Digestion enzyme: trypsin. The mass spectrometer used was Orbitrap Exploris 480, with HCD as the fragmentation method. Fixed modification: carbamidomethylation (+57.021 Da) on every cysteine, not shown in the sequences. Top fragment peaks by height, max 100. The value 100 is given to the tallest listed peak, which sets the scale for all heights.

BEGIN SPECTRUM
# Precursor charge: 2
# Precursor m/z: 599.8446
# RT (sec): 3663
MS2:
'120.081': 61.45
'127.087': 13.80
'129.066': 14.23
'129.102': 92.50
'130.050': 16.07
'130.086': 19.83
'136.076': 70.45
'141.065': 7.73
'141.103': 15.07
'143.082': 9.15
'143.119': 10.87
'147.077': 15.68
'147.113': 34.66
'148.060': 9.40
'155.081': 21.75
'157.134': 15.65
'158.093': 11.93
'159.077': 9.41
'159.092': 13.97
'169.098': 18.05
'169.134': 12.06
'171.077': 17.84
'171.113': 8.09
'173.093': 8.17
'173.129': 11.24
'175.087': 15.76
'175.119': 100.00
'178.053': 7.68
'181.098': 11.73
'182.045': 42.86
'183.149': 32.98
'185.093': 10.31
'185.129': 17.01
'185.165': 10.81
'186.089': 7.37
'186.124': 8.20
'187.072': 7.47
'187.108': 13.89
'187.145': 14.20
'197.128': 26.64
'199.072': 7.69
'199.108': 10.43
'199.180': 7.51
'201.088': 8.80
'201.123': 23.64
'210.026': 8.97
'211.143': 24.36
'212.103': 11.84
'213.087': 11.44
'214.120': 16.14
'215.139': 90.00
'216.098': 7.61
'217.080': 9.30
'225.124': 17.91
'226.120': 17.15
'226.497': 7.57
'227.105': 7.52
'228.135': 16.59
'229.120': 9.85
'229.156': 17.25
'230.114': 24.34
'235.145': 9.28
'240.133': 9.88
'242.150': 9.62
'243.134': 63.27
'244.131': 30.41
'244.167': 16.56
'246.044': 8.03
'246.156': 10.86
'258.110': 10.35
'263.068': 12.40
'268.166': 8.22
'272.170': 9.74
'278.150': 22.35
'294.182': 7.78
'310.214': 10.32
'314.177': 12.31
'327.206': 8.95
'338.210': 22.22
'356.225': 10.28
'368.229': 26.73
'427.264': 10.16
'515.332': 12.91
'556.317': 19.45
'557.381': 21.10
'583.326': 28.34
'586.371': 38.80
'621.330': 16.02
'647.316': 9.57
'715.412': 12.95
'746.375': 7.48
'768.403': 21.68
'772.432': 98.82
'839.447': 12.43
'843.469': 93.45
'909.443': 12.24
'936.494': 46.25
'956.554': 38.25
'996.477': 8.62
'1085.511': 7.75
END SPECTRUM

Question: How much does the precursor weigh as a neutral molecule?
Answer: It comes to 1197.675 Da, via (m/z − 1.00728) × 2.

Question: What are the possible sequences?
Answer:
  ELLAGEAAAVVR (secure, 99%)

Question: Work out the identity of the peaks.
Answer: 158.093 [y1-NH3], 175.119 [y1], 214.120 [internal-AAA], 215.139 [a2], 225.124 [b2-H2O], 242.150 [internal-LAG], 243.134 [b2], 258.110 [internal-AGE], 338.210 [b3-H2O], 427.264 [y4-NH3], 515.332 [y5], 586.371 [y6], 715.412 [y7], 772.432 [y8], 843.469 [y9], 956.554 [y10]